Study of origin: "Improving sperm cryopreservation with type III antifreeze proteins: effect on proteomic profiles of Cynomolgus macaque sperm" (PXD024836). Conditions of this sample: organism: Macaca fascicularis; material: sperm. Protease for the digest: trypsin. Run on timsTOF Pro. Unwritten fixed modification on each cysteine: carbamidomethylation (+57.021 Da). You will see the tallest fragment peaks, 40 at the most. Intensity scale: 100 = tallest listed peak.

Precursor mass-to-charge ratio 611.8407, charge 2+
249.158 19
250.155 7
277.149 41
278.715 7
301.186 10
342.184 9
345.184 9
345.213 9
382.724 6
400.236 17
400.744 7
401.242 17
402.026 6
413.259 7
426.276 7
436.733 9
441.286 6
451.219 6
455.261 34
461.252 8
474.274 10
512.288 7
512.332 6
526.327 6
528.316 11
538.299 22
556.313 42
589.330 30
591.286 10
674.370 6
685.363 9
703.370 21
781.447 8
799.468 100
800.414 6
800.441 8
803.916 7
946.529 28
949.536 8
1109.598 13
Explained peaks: 345.213 y3 +TPK; 589.330 y5 +ML; 799.468 y7 +PI; 400.236 y7²⁺; 946.529 y8 +F; 1109.598 y9 +Y; 277.149 b2 +IY; 781.447 y7-H2O; 249.158 a2; 455.261 int(PIML); 556.313 int(PIMLT)
Top candidate: IYFPIMLTPK, 99%
PTMs: none; Theoretical neutral mass: 1221.6832 Da; Error: -13.3 ppm; Bond coverage: 5 of 9; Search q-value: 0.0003; Order not fixed by the main ion series: P4-I5, M6-L7, T8-K10